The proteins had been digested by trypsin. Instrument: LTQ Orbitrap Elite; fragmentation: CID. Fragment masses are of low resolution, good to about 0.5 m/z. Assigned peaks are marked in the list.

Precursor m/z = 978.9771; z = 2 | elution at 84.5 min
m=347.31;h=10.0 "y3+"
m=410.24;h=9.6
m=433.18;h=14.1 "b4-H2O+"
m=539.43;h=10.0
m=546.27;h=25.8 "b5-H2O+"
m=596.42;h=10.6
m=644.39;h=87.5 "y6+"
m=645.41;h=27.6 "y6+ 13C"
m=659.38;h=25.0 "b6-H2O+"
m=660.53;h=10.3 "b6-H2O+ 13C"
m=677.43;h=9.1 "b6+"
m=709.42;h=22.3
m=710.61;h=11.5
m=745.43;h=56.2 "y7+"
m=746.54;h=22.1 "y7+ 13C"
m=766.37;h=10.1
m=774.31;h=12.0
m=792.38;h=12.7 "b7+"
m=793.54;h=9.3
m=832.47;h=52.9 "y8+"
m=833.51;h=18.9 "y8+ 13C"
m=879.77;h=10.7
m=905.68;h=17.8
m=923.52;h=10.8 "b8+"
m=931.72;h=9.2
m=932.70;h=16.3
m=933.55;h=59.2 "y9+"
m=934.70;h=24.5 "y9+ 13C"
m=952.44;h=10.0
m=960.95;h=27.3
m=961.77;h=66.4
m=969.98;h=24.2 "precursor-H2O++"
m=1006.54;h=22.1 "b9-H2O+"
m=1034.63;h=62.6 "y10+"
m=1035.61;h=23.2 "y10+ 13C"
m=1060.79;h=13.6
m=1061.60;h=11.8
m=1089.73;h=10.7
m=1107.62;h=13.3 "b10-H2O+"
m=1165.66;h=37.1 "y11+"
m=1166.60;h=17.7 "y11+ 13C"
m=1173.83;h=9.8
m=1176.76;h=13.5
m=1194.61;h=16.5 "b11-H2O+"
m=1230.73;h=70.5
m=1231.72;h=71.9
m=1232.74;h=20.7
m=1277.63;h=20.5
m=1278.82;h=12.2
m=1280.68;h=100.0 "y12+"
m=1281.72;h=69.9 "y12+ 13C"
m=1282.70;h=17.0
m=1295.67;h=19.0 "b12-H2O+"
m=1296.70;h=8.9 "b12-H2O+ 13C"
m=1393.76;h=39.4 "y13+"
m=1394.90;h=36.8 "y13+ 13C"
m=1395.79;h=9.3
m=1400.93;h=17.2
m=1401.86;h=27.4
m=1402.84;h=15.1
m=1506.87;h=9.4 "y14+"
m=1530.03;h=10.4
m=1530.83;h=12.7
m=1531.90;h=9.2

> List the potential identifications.
EGTYLIDMTTSTPSLAEK
Estimated confidence: high

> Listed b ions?
b6, b7 and b8.

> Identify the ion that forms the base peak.
m/z 1280.68 is labelled y12+, which refers to the last 12 residues (DMTTSTPSLAEK), charge 1+.

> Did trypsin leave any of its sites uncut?
Missed sites: 0.